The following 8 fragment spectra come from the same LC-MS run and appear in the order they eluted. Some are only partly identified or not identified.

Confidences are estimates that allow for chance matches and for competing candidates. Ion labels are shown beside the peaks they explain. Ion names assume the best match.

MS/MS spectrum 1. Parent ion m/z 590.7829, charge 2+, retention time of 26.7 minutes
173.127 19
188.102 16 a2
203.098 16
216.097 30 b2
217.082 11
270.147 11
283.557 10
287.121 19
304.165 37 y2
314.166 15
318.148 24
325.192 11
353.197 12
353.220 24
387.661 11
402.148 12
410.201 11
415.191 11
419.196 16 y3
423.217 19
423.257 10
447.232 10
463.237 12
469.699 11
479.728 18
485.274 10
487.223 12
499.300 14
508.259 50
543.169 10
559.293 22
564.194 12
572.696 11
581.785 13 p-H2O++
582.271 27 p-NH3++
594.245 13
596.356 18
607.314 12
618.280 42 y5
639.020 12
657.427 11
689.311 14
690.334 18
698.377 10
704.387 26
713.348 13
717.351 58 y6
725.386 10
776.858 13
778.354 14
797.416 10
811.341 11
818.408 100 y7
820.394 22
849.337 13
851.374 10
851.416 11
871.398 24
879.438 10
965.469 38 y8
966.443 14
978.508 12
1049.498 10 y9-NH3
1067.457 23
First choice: NTFTVAQN(+0.98)ER - 0.99
Chemical formula: C49H77N15O19; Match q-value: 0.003; Neutral mass: 1179.551 Da; Stretches of unproven order: N1-T2, A6-Q7, E9-R10

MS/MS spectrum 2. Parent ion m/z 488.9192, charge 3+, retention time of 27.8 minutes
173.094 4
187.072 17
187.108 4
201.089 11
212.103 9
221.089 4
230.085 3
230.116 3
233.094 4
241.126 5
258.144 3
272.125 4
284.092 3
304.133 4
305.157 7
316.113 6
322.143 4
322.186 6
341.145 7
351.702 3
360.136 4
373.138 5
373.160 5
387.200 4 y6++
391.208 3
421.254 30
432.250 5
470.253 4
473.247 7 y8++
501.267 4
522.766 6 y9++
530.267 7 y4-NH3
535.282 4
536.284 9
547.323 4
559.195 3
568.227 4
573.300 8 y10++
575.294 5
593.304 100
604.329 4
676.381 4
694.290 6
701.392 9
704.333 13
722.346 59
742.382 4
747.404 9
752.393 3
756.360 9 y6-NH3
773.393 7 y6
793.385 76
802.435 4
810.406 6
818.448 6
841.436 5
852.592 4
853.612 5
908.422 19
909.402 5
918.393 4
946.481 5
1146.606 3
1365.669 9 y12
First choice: VGYTVTAPEDTRR - 0.75
Neutral mass: 1463.736 Da

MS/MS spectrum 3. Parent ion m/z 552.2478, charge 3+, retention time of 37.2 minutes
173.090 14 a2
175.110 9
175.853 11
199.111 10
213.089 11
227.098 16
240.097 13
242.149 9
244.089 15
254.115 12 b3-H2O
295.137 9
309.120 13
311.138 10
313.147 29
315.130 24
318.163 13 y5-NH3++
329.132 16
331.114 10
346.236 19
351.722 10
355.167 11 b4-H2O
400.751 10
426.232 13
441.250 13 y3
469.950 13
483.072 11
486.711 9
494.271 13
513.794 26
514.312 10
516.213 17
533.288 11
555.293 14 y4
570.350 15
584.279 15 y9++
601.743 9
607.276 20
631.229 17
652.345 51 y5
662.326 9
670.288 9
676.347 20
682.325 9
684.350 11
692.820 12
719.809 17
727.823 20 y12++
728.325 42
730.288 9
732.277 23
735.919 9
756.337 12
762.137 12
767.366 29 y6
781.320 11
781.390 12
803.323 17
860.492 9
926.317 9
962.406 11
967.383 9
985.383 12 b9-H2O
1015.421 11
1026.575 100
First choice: EAATDREDDPNFFK - 0.90
Chemical formula: C71H103N19O27; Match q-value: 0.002; Neutral mass: 1653.722 Da; Stretches of unproven order: E1-A2, A3-D5, R6-D8, F12-K14

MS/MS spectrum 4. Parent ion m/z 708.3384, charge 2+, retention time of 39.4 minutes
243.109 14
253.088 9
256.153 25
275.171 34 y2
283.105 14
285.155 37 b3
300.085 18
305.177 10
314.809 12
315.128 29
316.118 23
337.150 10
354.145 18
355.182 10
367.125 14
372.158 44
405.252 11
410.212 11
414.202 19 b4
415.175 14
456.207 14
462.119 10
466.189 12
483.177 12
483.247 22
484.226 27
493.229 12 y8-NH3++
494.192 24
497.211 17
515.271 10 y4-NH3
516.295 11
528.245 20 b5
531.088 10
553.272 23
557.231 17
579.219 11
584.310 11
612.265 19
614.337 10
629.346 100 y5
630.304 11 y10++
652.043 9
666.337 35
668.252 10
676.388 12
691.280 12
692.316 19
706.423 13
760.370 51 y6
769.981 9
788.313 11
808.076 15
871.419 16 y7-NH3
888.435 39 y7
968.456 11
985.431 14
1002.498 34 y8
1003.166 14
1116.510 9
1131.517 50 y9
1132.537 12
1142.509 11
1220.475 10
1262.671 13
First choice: VGQENQMPWAQK - 0.99
Chemical formula: C61H94N18O19S; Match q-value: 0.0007; Neutral mass: 1414.662 Da; Stretches of unproven order: V1-G2, P8-A10, Q11-K12

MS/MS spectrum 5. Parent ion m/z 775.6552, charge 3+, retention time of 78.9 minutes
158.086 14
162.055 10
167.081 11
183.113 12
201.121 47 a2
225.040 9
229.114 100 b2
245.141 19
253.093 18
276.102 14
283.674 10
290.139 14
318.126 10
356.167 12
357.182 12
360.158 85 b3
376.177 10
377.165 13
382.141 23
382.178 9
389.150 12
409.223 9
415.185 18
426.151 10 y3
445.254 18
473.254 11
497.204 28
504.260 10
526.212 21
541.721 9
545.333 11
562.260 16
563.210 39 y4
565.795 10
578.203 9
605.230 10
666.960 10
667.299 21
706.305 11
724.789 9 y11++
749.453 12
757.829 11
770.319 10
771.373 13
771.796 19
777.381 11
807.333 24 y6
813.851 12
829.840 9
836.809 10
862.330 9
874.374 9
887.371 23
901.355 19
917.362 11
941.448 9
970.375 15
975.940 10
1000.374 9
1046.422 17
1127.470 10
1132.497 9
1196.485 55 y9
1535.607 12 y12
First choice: VEMLMWSDHPEYPFHDEY - 0.99
Chemical formula: C107H141N23O32S2; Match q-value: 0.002; Neutral mass: 2323.944 Da; Stretches of unproven order: V1-E2, L4-W6, D8-H9, P10-Y12, P13-F14, D16-Y18

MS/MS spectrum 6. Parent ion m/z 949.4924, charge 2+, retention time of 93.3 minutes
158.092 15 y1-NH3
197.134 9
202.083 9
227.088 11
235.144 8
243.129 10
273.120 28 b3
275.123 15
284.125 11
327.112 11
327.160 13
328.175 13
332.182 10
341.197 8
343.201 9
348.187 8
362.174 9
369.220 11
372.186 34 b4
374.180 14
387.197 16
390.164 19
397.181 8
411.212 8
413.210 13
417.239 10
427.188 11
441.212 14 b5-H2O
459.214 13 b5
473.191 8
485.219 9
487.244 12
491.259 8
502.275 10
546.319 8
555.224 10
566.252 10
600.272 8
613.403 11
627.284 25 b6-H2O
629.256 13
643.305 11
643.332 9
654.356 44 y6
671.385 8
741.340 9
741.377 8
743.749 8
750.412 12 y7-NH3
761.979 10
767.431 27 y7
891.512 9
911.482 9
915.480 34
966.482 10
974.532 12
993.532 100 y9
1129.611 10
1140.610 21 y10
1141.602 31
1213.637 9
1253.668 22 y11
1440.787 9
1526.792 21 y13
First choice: SANVSWLFPELPGVPER - 0.99
Chemical formula: C88H132N22O25; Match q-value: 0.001; Neutral mass: 1896.970 Da; Stretches of unproven order: S1-N3, P9-E10, P12-R17

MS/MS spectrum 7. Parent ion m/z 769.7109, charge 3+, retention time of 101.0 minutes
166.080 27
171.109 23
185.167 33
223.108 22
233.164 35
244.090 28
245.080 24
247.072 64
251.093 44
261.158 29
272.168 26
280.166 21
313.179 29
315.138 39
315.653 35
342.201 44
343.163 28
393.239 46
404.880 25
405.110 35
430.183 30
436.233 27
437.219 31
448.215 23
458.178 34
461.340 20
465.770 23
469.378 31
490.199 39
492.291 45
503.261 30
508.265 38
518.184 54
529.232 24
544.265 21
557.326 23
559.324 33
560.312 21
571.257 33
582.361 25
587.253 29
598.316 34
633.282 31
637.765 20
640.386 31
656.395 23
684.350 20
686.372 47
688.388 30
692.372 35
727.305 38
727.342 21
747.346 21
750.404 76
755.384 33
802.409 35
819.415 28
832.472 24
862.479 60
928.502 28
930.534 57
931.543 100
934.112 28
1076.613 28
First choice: none found
Neutral mass: 2306.111 Da

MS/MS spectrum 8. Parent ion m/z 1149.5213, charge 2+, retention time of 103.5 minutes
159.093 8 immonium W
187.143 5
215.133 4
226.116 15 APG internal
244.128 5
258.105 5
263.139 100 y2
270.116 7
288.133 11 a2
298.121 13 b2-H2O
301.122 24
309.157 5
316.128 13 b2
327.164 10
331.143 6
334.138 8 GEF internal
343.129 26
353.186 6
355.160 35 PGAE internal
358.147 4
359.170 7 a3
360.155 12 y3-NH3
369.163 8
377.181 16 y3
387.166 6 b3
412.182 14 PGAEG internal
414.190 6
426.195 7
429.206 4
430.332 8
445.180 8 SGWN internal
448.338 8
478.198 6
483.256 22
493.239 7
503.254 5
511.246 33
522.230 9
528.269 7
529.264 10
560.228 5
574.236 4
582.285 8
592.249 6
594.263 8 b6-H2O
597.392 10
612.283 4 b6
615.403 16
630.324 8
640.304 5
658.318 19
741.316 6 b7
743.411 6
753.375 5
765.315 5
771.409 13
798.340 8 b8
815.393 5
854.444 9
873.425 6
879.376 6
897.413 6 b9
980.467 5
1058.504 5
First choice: EWAPGAEGVFLTGEFSGWNPF - 0.90
Chemical formula: C110H144N24O31; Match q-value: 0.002; Neutral mass: 2297.028 Da; Stretches of unproven order: E1-W2, P4-A6, F10-W18, P20-F21

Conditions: The sample comes from Rattus norvegicus. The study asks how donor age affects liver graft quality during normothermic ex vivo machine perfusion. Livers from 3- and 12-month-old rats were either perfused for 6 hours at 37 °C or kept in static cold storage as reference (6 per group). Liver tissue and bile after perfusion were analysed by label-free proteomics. Proteolysis was carried out with trypsin. The mass spectrometer was impact II.